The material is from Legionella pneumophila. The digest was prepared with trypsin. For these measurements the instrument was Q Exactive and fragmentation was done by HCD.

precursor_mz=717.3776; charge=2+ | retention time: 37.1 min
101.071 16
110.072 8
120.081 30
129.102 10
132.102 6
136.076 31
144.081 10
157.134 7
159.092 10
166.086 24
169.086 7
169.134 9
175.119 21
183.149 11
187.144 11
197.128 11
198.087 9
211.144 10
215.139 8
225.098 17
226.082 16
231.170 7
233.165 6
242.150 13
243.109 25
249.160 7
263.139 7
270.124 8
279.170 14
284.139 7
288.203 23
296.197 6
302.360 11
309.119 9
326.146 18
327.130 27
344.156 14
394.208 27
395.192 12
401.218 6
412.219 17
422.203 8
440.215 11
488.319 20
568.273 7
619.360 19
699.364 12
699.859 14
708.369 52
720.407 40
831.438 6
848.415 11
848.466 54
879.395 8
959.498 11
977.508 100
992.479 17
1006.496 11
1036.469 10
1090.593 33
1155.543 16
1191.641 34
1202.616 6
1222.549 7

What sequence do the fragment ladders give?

In neutral form, the 2+ precursor at m/z 717.3776 has a mass of 1432.741 Da.

The y-ion series, read from the C-terminus, with a start of 19.018 (water plus a proton):
y1 175.119: +156.101 = R
y2 288.203: +113.084 = L/I
y4 488.319: +200.116 = possibly L/I + S, or T + V (order not shown)
y5 619.360: +131.041 = M
y6 720.407: +101.047 = T
y7 848.466: +128.059 = Q
y8 977.508: +129.042 = E
y9 1090.593: +113.085 = L/I
y10 1191.641: +101.048 = T
From: last y ion; to: whole peptide (MH+); difference: 242.11 = possibly E + L/I, or N + Q (order not shown)

Series: b; read from: N-terminus; start: a proton (1.007):
b2 243.109: +242.102 = possibly N + Q (order not shown)
b3 344.156: +101.047 = T

Partial sequence: [gap 242.102]TLEQTM[gap 200.116]LR. I and L are not distinguished.

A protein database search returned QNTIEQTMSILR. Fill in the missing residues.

QN accounts for the 242.102 gap (calc. 242.102).
SI accounts for the 200.116 gap (calc. 200.116).
Total: 1432.734 Da calculated, 1432.741 Da from the precursor.

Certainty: 99%
What each peak is: 101.071 = a(1); 175.119 = y(1); 187.144 = int TI-CO; 197.128 = int TI-H2O; 215.139 = int TI; 225.098 = b(2)-H2O; 226.082 = b(2)-NH3; 243.109 = b(2); 288.203 = y(2); 326.146 = b(3)-H2O; 327.130 = b(3)-NH3; 344.156 = b(3); 440.215 = b(4)-NH3; 488.319 = y(4); 568.273 = b(5)-H2O; 619.360 = y(5); 708.369 = prec-H2O^2; 720.407 = y(6); 831.438 = y(7)-NH3; 848.466 = y(7); 959.498 = y(8)-H2O; 977.508 = y(8); 1090.593 = y(9); 1191.641 = y(10)